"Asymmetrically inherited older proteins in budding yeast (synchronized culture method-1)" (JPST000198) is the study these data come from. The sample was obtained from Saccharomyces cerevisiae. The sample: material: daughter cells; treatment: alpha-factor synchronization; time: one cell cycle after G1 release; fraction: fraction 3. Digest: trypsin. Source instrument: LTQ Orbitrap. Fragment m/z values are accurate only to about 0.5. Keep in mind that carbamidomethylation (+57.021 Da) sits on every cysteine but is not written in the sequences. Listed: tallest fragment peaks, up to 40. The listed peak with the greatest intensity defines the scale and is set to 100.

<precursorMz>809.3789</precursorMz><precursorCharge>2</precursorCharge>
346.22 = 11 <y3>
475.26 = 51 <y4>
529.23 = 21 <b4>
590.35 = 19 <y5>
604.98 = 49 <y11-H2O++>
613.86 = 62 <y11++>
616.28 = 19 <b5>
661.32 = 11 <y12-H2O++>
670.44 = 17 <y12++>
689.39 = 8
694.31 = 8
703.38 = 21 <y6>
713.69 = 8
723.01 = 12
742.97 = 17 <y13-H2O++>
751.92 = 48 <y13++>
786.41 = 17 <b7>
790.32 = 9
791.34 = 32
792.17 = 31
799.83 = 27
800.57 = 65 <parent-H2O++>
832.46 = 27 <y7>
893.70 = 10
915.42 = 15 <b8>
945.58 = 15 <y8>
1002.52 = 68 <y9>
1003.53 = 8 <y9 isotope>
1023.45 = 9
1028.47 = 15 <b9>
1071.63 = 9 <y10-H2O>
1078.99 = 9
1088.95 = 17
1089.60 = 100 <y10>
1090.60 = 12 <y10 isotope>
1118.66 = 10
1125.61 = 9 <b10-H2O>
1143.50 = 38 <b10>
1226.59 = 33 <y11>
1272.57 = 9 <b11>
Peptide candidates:
* DYIHSGLELDEGNR (99%)
Mods: none | Chemical formula: C68H104N20O26 | Matched intensity: 81% | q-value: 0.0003